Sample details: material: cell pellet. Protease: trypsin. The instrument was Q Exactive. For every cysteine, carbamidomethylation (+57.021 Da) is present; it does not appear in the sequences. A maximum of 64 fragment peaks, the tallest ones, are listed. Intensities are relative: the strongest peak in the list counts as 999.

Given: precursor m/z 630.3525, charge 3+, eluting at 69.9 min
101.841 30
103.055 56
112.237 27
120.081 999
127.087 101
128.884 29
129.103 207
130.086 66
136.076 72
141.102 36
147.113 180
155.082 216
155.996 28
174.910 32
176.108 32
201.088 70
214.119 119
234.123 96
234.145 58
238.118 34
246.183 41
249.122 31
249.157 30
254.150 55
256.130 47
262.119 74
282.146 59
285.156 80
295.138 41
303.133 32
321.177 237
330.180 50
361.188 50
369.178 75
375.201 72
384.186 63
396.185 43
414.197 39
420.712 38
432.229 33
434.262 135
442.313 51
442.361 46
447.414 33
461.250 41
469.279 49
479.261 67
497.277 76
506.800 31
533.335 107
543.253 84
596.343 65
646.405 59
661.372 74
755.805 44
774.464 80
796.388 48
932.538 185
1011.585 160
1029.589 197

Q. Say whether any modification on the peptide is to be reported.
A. The answer is no.

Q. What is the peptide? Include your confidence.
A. {"EAVNFLSVPGTGALVLSSK": "high"}

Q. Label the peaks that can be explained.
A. 120.08 -> Imm-F; 127.09 -> int(PG-CO); 129.10 -> y1-H2O; 130.09 -> y1-NH3; 147.11 -> y1; 155.08 -> int(PG); 201.09 -> b2; 214.12 -> int(VN); 234.12 -> int(NF-CO); 234.15 -> y2; 238.12 -> int(PGT-H2O); 254.15 -> int(VPG); 256.13 -> int(PGT); 262.12 -> int(NF); 282.15 -> b3-H2O; 285.16 -> int(AVN); 321.18 -> y3; 361.19 -> int(VNF); 375.20 -> int(NFL); 384.19 -> int(PGTGA); 396.19 -> b4-H2O; 414.20 -> b4; 434.26 -> y4; 533.34 -> y5; 543.25 -> b5-H2O; 646.41 -> y6; 774.46 -> y8; 932.54 -> y10; 1011.59 -> y11-H2O; 1029.59 -> y11

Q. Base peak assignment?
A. m/z 120.081 = Imm-F; the immonium ion of phenylalanine.

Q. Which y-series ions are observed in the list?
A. y1, y2, y3, y4, y5, y6, y8, y10 and y11.